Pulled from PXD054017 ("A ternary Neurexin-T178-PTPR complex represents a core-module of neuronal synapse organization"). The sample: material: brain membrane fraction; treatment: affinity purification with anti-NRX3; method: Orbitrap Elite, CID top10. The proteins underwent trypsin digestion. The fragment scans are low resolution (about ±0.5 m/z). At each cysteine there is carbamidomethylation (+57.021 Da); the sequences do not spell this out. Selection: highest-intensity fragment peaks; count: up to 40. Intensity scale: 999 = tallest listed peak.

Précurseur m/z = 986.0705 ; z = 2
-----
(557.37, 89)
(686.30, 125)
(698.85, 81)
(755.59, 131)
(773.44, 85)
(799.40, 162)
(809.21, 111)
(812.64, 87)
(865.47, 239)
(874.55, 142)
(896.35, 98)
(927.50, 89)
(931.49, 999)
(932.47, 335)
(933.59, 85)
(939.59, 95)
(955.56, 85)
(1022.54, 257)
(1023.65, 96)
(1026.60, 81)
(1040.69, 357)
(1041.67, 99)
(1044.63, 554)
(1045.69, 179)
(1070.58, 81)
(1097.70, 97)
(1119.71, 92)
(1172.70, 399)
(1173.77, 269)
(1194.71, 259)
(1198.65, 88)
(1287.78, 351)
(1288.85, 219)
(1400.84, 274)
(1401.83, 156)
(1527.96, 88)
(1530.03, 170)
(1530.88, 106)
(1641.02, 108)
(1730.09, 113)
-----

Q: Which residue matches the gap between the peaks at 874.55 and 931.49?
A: Taking the difference yields 56.94, in agreement with glycine (G), residue mass 57.02.

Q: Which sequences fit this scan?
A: {"IQSLELDKLGTSELLLAK": "99%"}

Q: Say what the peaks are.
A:
557.37  y5
686.30  y6
755.59  y7-18 or b14-18(2+)
773.44  y7
799.40  b7
865.47  y16(2+)
874.55  y8
927.50  b8
931.49  y9
932.47  y9+i
1022.54  b9-18
1026.60  y10-18
1040.69  b9
1041.67  b9+i
1044.63  y10
1045.69  y10+i
1097.70  b10
1172.70  y11
1173.77  y11+i
1198.65  b11
1287.78  y12
1288.85  y12+i
1400.84  y13
1401.83  y13+i
1527.96  b14
1530.03  y14
1530.88  y14+i
1641.02  b15
1730.09  y16